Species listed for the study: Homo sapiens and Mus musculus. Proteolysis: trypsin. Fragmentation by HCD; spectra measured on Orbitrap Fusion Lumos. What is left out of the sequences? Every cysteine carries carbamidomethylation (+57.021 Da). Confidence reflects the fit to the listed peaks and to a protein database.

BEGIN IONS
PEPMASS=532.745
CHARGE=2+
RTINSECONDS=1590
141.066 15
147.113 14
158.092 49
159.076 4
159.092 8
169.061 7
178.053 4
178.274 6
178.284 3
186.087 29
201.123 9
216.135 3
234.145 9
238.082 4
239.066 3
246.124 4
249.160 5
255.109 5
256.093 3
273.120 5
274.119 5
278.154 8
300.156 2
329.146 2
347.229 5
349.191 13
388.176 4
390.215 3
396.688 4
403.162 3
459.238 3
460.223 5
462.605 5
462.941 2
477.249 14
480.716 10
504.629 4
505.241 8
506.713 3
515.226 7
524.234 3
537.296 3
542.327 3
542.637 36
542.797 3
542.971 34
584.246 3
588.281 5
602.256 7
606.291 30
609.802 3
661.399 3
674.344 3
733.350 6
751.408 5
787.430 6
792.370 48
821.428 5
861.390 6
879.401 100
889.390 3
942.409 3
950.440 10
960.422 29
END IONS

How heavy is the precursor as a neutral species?
By the relation M = (m/z − 1.00728) × 2, M is 1063.475 Da.

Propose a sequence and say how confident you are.
NASWEQAMK
How sure: firm
Could also be: nothing close

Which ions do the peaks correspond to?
[(141.07, "int. AS-H2O"), (147.11, "y1"), (158.09, "a2"), (159.08, "int. AS"), (159.09, "immonium W"), (169.06, "b2-NH3"), (186.09, "b2"), (246.12, "int. SW-CO"), (255.11, "b3-H2O"), (256.09, "b3-NH3"), (273.12, "b3"), (274.12, "int. SW"), (278.15, "y2"), (329.15, "int. EQA"), (349.19, "y3"), (388.18, "y6-NH3++"), (396.69, "y6++"), (403.16, "int. SWE"), (459.24, "y4-H2O"), (460.22, "y4-NH3"), (477.25, "y4"), (515.23, "int. WEQA"), (524.23, "precursor-NH3++"), (588.28, "y5-H2O"), (606.29, "y5"), (792.37, "y6"), (861.39, "y7-H2O"), (879.40, "y7"), (950.44, "y8")]

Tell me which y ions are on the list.
y1, y2, y3, y4, y5, y6, y7 and y8.

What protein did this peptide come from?
Pre-mRNA-processing factor 40 homolog A (PRPF40A, O75400, Homo sapiens), residues 412 to 420 (other genes whose proteins hold it: 3).